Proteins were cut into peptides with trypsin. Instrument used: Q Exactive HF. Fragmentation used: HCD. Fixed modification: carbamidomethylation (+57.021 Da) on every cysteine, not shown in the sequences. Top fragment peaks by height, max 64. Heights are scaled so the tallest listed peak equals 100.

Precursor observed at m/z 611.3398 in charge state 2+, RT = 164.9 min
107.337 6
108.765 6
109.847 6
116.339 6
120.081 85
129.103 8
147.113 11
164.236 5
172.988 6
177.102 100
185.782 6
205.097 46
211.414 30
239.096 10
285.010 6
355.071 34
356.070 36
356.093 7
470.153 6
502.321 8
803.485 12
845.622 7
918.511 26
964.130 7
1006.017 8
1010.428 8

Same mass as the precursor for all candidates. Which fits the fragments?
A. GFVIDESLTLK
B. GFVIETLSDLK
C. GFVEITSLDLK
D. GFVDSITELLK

D: GFVDSITELLK. Tally of matched b and y ions: 3 for A, 3 for B, 3 for C and 5 for D.

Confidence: secure
Fragment matches:
120.081	imm(F)
129.103	y1-H2O
147.113	y1
177.102	a2
205.097	b2
502.321	y4
803.485	y7
918.511	y8